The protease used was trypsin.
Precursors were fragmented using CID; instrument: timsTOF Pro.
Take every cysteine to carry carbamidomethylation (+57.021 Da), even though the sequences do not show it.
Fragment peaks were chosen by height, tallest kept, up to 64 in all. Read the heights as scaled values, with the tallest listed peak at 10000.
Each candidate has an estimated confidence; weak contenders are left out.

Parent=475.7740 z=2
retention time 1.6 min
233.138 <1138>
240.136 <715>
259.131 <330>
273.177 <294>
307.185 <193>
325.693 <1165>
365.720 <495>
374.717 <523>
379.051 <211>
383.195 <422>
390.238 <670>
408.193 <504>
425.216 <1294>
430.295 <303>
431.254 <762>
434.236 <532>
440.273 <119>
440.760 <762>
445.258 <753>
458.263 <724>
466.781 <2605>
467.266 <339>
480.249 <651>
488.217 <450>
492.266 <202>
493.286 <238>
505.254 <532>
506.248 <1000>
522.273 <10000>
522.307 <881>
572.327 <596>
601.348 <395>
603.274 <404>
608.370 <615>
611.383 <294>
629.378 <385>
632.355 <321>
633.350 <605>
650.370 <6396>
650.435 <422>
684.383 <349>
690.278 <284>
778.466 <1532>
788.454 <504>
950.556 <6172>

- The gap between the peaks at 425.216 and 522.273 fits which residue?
  It works out to 97.057, which fits proline (P) (residue mass 97.053).

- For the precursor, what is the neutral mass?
  The expression (m/z − 1.00728) × 2 evaluates to 949.533 Da.

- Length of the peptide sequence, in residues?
  8 amino acid residues.

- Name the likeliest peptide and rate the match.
  ATKKPYSR
Confidence: 95%
Runners-up: none

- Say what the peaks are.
  408.19	y3-NH3
425.22	y3
431.25	y7-H2O++
467.27	precursor-NH3++
522.27	y4
632.36	y5-H2O
650.37	y5
778.47	y6

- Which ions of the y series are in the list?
  y3, y4, y5 and y6.

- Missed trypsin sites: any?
  n = 1; after K3.

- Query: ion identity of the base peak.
  m/z 522.273, ion y4, the last 4 residues (PYSR), charge 1+.

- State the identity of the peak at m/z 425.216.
  The ion observed at m/z 425.216 is y3. It represents the last 3 residues (YSR), charge 1+.